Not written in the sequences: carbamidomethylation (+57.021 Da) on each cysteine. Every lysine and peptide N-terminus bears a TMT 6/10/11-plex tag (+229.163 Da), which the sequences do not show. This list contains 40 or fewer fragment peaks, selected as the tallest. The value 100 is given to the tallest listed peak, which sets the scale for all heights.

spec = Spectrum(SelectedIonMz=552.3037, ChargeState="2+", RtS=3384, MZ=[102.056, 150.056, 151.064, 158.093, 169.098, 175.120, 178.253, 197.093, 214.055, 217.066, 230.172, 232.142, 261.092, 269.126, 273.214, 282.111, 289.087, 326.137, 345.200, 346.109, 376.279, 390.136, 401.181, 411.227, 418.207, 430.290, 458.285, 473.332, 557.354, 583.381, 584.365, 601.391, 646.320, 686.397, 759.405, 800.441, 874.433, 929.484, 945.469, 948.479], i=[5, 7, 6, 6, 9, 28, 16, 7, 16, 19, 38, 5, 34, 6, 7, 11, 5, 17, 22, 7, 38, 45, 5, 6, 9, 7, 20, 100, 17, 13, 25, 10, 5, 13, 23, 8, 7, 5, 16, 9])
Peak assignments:
175.120: y1 +R
418.207: y3 +NQ[Deamidated]
646.320: y5 +VE
759.405: y6 +L
345.200: b1 +D
458.285: b2 +L
557.354: b3 +V
686.397: b4 +E
800.441: b5 +N
929.484: b6 +Q[Deamidated]
158.093: y1-NH3
401.181: y3-NH3
430.290: a2
102.056: imm(E)
230.172: intact tag
Call: DLVENQ[Deamidated]R (prob. 0.99)
PTMs: deamidation on Q6; Molecular formula: C43[13C]4H79N12[15N]O17; Calculated monoisotopic mass: 1102.5821 Da; Mass error: +9.7 ppm; Explained intensity: 33%; Organism: Desulfitobacterium hafniense

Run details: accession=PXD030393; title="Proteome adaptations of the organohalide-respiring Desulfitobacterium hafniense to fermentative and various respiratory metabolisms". Derived from Desulfitobacterium hafniense DCB-2. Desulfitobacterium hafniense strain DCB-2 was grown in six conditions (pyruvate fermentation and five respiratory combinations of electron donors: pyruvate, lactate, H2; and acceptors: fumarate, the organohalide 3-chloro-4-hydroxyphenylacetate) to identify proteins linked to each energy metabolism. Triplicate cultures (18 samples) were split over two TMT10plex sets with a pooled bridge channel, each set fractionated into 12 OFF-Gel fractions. Sample details: strain: DCB-2; material: cells; extract: OFF-Gel peptide fraction; fraction: 01. The peptides result from digestion with trypsin. Tandem mass spectra were obtained on Orbitrap Fusion Lumos by means of HCD fragmentation.